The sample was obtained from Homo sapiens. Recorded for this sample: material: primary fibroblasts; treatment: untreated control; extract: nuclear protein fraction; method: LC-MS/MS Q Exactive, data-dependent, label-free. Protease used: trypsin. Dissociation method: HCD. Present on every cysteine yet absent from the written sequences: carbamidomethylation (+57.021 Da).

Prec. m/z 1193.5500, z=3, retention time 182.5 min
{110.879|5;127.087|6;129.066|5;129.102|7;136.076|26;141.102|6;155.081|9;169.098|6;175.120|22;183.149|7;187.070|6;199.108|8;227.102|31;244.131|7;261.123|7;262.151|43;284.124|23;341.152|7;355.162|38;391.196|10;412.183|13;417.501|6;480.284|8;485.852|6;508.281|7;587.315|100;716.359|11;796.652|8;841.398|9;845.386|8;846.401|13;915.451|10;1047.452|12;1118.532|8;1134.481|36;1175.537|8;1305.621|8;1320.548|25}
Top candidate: APEPLGPADQSELGPEQLEAEVGESSDEEPVESR at M+1
P(correct): 90%
Share of listed intensity explained: 77% | Cleavages seen: 12 of 33 | From protein: Caveolae-associated protein 3 (CAVIN3, Q969G5) | Residues: 141-174 | Species: Homo sapiens | Precursor neutral mass: 3577.628 Da (M+1 peak) | Order not shown by the fragments: A1-P2, E3-L5, G6-L13, G14-V22, G23-E24, S26-D27, P30-V31
Fragment assignments: 587.315 (y(5)+); 262.151 (y(2)+); 355.162 (int. PEQ); 1134.481 (y(10)+); 227.102 (int. PE); 1320.548 (y(12)+); 284.124 (int. PAD); 175.120 (y(1)+); 412.183 (int. PADQ); 1047.452 (y(9)+); 716.359 (y(6)+); 391.196 (y(3)+); 155.081 (int. GP); 1175.537 (b(12)-NH3+); 1305.621 (b(13)+); 845.386 (y(7)+); 199.108 (int. PE-CO); 480.284 (a(5)+); 508.281 (b(5)+); 187.070 (int. AD); 141.102 (a(2)+); 127.087 (int. GP-CO); 169.098 (b(2)+)